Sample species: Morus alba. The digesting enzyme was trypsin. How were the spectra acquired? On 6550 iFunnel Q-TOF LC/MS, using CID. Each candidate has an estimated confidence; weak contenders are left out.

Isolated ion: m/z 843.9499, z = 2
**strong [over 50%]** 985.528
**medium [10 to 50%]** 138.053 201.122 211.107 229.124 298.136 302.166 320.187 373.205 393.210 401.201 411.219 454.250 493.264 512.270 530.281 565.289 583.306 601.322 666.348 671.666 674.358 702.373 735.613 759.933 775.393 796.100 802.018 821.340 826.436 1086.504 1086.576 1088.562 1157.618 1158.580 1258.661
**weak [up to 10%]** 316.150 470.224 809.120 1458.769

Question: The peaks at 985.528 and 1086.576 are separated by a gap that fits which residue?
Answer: The gap is 101.048, which matches threonine (T), residue mass 101.048.

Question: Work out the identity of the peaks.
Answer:
y7	775.393
y9	985.528
y9²⁺	493.264
y10	1086.576
y11	1157.618
y12	1258.661
y14	1458.769
b3	316.150
b5	530.281
b6	601.322
b7	702.373
b2-H2O	211.107
b3-H2O	298.136
b4-H2O	411.219
b5-H2O	512.270
b6-H2O	583.306
a2	201.122
int. SLTA	373.205
int. TAEV	401.201

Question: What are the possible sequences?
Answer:
1. EVSLTATPLTAEVAER (prob. 99%)

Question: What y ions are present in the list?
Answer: y7, y9, y10, y11, y12 and y14.

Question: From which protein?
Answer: 3-hydroxybutyryl-CoA dehydratase (L484_009258, W9SEF1, Morus notabilis), residues 161 to 176 (not unique: other genes encoding it, 1).

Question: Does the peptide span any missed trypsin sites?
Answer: Missed sites: 0.